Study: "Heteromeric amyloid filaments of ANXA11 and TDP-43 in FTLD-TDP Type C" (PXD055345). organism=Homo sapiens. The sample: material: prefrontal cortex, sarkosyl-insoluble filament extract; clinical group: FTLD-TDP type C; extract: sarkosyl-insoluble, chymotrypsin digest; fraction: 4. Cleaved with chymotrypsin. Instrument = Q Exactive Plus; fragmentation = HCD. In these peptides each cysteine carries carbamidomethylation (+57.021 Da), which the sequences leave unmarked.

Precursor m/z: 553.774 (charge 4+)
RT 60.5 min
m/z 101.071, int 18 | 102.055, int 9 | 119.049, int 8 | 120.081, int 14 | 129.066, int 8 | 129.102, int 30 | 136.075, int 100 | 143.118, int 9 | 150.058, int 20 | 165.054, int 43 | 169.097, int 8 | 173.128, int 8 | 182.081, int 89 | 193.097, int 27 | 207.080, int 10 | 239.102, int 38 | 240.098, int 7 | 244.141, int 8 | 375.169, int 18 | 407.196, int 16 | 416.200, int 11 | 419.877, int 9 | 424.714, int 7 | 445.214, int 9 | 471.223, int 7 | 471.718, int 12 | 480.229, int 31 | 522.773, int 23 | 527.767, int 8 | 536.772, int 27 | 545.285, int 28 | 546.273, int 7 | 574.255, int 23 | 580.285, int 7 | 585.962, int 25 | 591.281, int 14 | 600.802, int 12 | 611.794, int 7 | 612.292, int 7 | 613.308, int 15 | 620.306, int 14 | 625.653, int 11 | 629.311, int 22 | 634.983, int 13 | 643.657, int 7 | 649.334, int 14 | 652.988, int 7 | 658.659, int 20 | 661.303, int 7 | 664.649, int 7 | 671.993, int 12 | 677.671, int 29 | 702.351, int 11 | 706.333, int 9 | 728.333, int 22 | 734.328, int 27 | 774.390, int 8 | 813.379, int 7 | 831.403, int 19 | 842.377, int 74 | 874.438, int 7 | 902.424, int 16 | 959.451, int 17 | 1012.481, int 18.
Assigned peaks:
  182.08 y1 +Y
  239.10 y2 +G
  613.31 y5 +RFA
  728.33 y6 +D
  842.38 y7 +N
  1012.48 y9 +GL
  244.14 b2 +SR
  445.21 b4 +SN
  574.26 b5 +E
  702.35 b6 +K
  416.20 b7^2+ +E
  959.45 b8 +Q
  480.23 b8^2+
  536.77 b9^2+ +L
  600.80 b10^2+ +Q
  629.31 b11^2+ +G
  419.88 b11^3+
  585.96 b15^3+
  634.98 b16^3+ +F
  658.66 b17^3+ +A
  677.67 b18^3+ +G
  813.38 b7-H2O
  407.20 b7-H2O^2+
  471.22 b8-H2O^2+
  471.72 b8-NH3^2+
  527.77 b9-H2O^2+
  620.31 b11-H2O^2+
  129.07 int(AG)
  101.07 imm. Q
  102.06 imm. E
  120.08 imm. F
  136.08 imm. Y
Candidate: SRSNEKEQLQGLNDRFAGY
P(correct): 0.99
Modified residues: none
Formula: C93H146N30O33
Calculated monoisotopic mass: 2211.0669 Da
Backbone bonds with an ion: 16 of 18
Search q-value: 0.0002
Protein match: Neurofilament medium polypeptide (NEFM, P07197)
Residues whose order the peaks leave open: S1-R2, S3-N4